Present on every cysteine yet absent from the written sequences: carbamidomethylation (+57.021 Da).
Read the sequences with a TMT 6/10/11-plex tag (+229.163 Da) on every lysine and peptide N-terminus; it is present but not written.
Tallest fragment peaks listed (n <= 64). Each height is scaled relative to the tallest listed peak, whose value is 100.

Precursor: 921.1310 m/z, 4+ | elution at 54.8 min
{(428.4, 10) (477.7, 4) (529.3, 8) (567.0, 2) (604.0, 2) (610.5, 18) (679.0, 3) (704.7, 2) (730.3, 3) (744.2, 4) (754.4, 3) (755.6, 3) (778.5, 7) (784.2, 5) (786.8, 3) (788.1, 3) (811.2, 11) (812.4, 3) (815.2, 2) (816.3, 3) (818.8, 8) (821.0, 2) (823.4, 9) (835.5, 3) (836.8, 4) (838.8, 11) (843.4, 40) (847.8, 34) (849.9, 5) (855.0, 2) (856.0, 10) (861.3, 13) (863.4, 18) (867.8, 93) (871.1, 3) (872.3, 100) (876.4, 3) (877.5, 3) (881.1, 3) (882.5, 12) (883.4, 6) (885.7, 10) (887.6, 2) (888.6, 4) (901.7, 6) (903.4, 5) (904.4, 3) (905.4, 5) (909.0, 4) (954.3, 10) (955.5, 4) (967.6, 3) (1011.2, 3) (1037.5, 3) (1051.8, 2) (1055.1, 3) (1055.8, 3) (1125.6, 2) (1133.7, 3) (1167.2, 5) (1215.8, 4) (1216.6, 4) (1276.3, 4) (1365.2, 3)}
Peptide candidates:
1. VAEPGAEATS(+79.97)S(+79.97)T(+79.97)GEES(+79.97)GSEHPPAVPMHNK [very low, 20%]
2. VAEPGAEATS(+79.97)S(+79.97)TGEES(+79.97)GS(+79.97)EHPPAVPMHNK [very low, 15%]
3. VAEPGAEATSS(+79.97)T(+79.97)GEES(+79.97)GS(+79.97)EHPPAVPMHNK [very low, 10%]
4. VAEPGAEAT(+79.97)S(+79.97)S(+79.97)TGEES(+79.97)GSEHPPAVPMHNK [very low, 10%]
The doubt is over which residue is modified.
Neutral mass: 3680.495 Da
Peak annotations under the best match: 610.5 -> y9^2; 954.3 -> y6 or b8; 428.4 -> y5^2; 529.3 -> b3; 849.9 -> y14-H3PO4^2; 754.4 -> b6; 1365.2 -> b24-H3PO4^2; 1037.5 -> b9-H2O

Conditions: Sample origin: Homo sapiens. Sample conditions: strain: HEK293T; material: cells; extract: phosphopeptide enrichment (Fe-NTA); fraction: 4. Cleavage enzyme: trypsin. Fragment spectra were generated by CID and measured on Orbitrap Fusion Lumos. MS2 resolution: low (0.5 m/z tolerance).